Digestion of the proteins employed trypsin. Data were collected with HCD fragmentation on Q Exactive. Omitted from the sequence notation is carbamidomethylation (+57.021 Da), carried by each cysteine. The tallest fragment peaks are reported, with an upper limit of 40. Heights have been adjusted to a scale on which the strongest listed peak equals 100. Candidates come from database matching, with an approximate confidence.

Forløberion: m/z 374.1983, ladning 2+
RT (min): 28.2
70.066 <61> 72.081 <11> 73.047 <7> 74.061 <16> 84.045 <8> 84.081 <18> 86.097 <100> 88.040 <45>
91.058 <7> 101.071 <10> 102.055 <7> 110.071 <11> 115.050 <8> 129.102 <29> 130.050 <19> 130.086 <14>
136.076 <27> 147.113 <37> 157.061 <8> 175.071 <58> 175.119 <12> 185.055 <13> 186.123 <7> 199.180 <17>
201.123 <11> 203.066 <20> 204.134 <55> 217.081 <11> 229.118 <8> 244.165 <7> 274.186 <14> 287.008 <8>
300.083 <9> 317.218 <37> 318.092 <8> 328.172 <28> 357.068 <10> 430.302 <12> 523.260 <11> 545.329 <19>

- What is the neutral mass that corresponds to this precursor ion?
  Subtract 1.00728 from the m/z and multiply the result by 2: 746.382 Da.

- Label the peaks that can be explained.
  - y1 +K, 147.113
- y2 +G, 204.134
- y3 +L, 317.218
- y4 +I, 430.302
- y5 +D, 545.329
- b2 +DS, 203.066
- b3 +D, 318.092
- y1-H2O, 129.102
- y1-NH3, 130.086
- y2-H2O, 186.123
- b2-H2O, 185.055
- b3-H2O, 300.083
- a1, 88.040
- a2, 175.071
- int. DI-CO, 201.123
- int. DI, 229.118
- immonium K-NH3, 84.081
- immonium L/I, 86.097

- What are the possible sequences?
  DSDILGK
ID confidence: near certain, 99%
Competing matches: none found

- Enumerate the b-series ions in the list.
  b2 and b3.

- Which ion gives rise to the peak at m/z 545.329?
  For m/z 545.329, the assignment is y5: the last 5 residues (DILGK), charge 1+.

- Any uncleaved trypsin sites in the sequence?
  Missed sites: 0.